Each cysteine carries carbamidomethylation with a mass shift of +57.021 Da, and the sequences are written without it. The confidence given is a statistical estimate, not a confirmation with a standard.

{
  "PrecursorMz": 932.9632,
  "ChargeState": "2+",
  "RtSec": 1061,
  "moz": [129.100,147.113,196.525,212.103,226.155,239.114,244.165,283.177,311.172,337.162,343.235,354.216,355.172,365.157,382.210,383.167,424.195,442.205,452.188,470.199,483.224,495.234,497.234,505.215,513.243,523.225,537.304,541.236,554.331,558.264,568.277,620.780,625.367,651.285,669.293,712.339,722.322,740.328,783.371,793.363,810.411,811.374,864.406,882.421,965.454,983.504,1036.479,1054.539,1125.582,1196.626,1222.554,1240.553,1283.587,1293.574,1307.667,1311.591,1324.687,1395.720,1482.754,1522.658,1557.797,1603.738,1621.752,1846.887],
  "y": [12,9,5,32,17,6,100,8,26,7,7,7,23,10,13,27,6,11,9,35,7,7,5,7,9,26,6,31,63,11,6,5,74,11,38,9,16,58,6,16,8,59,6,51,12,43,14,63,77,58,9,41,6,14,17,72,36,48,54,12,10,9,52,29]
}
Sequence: GSTHSAQAAATAADAPNVPK
Confidence: firm
Chemical formula: C77H125N25O29
Mass error: +2.3 ppm
Bond coverage: 13 of 19
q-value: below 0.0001
Protein: J domain-containing protein (SMACR_07415, A0A8S8ZLT3)
Protein positions: 500-519
Observed mass: 1863.912 Da
Identified fragments: 147.113 (y1), 212.103 (int. PN), 226.155 (y2-H2O), 239.114 (int. TH), 244.165 (y2), 311.172 (int. PNV), 343.235 (y3), 355.172 (a4), 365.157 (b4-H2O), 382.210 (int. APNV), 383.167 (b4), 424.195 (int. HSAQ), 442.205 (a5), 452.188 (b5-H2O), 470.199 (b5), 483.224 (b11-H2O^2), 513.243 (a6), 523.225 (b6-H2O), 537.304 (y5-NH3), 541.236 (b6), 554.331 (y5), 620.780 (b14^2), 625.367 (y6), 651.285 (b7-H2O), 669.293 (b7), 712.339 (a8), 722.322 (b8-H2O), 740.328 (b8), 783.371 (a9), 793.363 (b9-H2O), 810.411 (y17^2), 811.374 (b9), 965.454 (b11-H2O), 983.504 (y10), 1036.479 (b12-H2O), 1054.539 (y11), 1125.582 (y12), 1196.626 (y13), 1222.554 (b14-H2O), 1240.553 (b14), 1293.574 (b15-H2O), 1307.667 (y14-NH3), 1311.591 (b15), 1324.687 (y14), 1395.720 (y15), 1482.754 (y16), 1603.738 (b18-H2O), 1621.752 (b18)

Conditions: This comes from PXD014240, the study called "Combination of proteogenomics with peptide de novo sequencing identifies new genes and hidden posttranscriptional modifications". Origin (species): Sordaria macrospora. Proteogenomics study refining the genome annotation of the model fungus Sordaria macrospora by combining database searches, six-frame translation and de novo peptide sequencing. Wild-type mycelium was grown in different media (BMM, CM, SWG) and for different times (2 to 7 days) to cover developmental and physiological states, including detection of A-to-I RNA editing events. Recorded for this sample: strain: R19027 (wild type); genotype: wild type; genome: PRJNA391581; material: mycelium; time: 7 days; medium: BMM liquid medium; method: trypsin digestion, pH 8. Enzymatic digestion was performed using trypsin.